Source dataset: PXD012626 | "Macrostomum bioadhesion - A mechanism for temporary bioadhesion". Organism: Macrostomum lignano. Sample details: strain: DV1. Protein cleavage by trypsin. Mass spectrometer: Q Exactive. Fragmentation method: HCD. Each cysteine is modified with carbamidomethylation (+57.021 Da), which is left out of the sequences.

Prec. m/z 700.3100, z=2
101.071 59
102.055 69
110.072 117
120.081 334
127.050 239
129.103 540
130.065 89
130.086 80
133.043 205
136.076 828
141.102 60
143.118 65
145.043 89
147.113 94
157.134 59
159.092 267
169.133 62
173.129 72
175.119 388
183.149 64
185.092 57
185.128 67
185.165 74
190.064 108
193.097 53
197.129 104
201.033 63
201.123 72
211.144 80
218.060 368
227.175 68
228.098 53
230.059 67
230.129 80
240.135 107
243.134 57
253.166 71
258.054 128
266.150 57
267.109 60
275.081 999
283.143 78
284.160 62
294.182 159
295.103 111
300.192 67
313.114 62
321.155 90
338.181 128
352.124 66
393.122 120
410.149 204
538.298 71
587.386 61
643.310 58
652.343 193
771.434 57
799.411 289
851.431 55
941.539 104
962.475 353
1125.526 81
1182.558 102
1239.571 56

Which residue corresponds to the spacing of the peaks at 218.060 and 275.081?
Gap: 57.021 | Match: glycine (G) | Residue mass: 57.021

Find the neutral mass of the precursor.
The value is 1398.605 Da, the product of (m/z − 1.00728) and 2.

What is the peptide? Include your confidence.
CGGYYFNSIYR [0.99]

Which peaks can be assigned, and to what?
275.081 b3, 136.076 imm(Y), 175.119 y1, 218.060 b2, 962.475 y7, 120.081 imm(F), 799.411 y6, 133.043 a1, 652.343 y5, 338.181 y2, 190.064 a2, 1182.558 y9, 321.155 y2-NH3, 1125.526 y8, 201.123 int. SI, 173.129 int. SI-CO, 538.298 y4, 1239.571 y10